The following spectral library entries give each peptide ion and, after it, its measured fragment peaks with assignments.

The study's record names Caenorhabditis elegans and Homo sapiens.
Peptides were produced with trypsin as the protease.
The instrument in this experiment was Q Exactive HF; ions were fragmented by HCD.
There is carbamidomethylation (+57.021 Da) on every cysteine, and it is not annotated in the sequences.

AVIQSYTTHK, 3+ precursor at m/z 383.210
84.045,13% "imm Q-NH3"; 84.081,22% "imm K-NH3"
86.097,100% "imm L/I"; 101.071,8% "imm Q"
104.053,8%; 110.072,25% "imm H"
120.081,64%; 129.103,29% "y(1)-H2O"
130.087,15% "y(1)-NH3"; 131.118,11%
136.076,29% "imm Y"; 141.102,7%
143.118,62% "a(2)"; 147.113,29% "y(1)"
155.118,27%; 171.113,17% "b(2)"
175.119,23%; 183.150,9%
185.165,7%; 197.128,7%
201.124,8%; 203.122,24%
225.122,7%; 233.165,30%
242.150,9% "internal IQ"; 266.160,8% "y(2)-H2O"
268.166,19%; 284.171,10% "y(2)"
288.202,8%; 304.163,15%
341.219,18% "internal VIQ"; 350.702,7%
424.202,11% "y(7)-NH3^2"; 438.274,14%
486.268,10% "y(4)"; 505.264,15%
506.218,12%; 535.328,16%
554.302,10%; 736.365,14% "y(6)"
Reliability: very strong, 99%

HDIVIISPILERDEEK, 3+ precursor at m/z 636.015
136.076,32%; 147.113,34% "y(1)"
159.092,100%; 170.060,17%
175.119,55%; 183.149,21%
185.165,45%; 200.139,22%
201.123,26%; 213.160,31%
229.116,19%; 253.094,84% "b(2)"
258.146,18% "y(2)-H2O"; 260.139,25%
270.123,43%; 271.106,22%
288.135,31%; 328.187,20% "internal DIV"
338.182,32% "a(3)"; 348.164,17% "b(3)-H2O"
366.177,40% "b(3)"; 383.208,18%
426.735,17%; 465.246,50% "b(4)"
484.324,78%; 564.798,25% "y(9)^2"
578.331,53% "b(5)"; 613.370,41%
742.411,75% "b(13)-H2O^2"; 814.461,21%
853.442,27%; 870.468,72%
918.454,28% "y(7)"; 929.482,22%
983.554,89%; 1042.565,31%
1043.584,22%; 1084.601,41%
1128.594,43% "y(9)"; 1215.621,34% "y(10)"
Reliability: very strong, 99%

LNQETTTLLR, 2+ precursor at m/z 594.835
84.045,8% "imm E-H2O"; 84.081,10%
86.097,100% "imm L/I"; 101.071,22% "imm Q"
102.056,7% "imm E"; 110.072,20%
120.081,14%; 129.103,14%
130.087,8%; 132.077,8%
136.062,9%; 136.076,13%
147.113,15%; 152.057,9%
157.133,8%; 173.128,10%
175.119,32% "y(1)"; 183.113,23%
200.139,12% "a(2)"; 201.123,8%
203.103,14% "internal TT"; 211.108,20% "b(2)-NH3"
226.082,7%; 228.134,27% "b(2)"
243.110,13% "internal NQ"; 258.110,8% "internal QE"
288.204,13% "y(2)"; 339.167,9% "b(3)-NH3"
356.192,7% "b(3)"; 401.288,13% "y(3)"
423.187,7%; 472.265,20% "y(8)-H2O^2"
502.334,20% "y(4)"; 520.774,11%
603.384,29% "y(5)"; 704.432,57% "y(6)"
833.475,43% "y(7)"; 944.504,12% "y(8)-NH3"
961.533,31% "y(8)"; 1075.573,9% "y(9)"
Reliability: very strong, 99%

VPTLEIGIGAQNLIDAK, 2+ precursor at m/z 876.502
129.103,21% "y(1)-H2O"; 147.113,24% "y(1)"
169.134,37% "a(2)"; 171.113,15% "internal IG"
181.097,25% "internal PT-H2O"; 197.129,44% "b(2)"
199.108,38% "internal PT"; 212.103,13%
215.139,21% "internal TL"; 218.150,50% "y(2)"
243.134,18% "internal LE"; 280.165,23% "b(3)-H2O"
294.181,32% "internal PTL-H2O"; 298.176,45% "b(3)"
312.192,33% "internal PTL"; 328.114,27%
333.177,38% "y(3)"; 383.265,18% "a(4)"
393.251,13% "b(4)-H2O"; 411.261,20% "b(4)"
413.241,20% "internal LEIG"; 441.234,98% "internal PTLE"
446.260,22% "y(4)"; 484.253,16%
512.311,18% "a(5)"; 540.304,59% "b(5)"
554.319,25% "internal PTLEI"; 611.339,17% "internal PTLEIG"
625.395,16%; 637.331,13%
654.360,14%; 673.389,20% "y(6)"
872.481,14% "y(8)"; 929.506,70% "y(9)"
1042.588,21% "y(10)"; 1099.612,100% "y(11)"
1212.697,45% "y(12)"; 1341.744,30% "y(13)"
1454.815,14% "y(14)"; 1555.859,14% "y(15)"
Reliability: very strong, 99%

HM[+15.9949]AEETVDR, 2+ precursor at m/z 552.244
82.053,3%; 84.081,31%
86.097,3%; 101.071,3%
101.108,3%; 110.072,100% "imm H"
112.087,3% "imm R-NH3"; 115.087,3%
129.102,28%; 130.087,4%
136.076,3%; 137.059,4%
138.066,7%; 143.082,6%
147.113,8%; 158.092,4% "y(1)-NH3"
175.119,37% "y(1)"; 193.109,23%
204.077,9%; 204.135,7%
214.119,4%; 221.103,27% "b(2)-CH4SO"
240.135,5%; 274.131,4%
275.172,4%; 285.101,13% "b(2)"
360.199,7%; 490.262,5% "y(4)"
511.239,5%; 520.244,41% "precursor-CH4SO^2"
619.307,6% "y(5)"; 717.352,4%
748.350,7% "y(6)"; 818.378,4%
819.385,35% "y(7)"; 846.394,9%
902.423,33% "y(8)-CH4SO"; 957.441,3%
966.419,6% "y(8)"; 974.461,5%
Reliability: very strong, 99%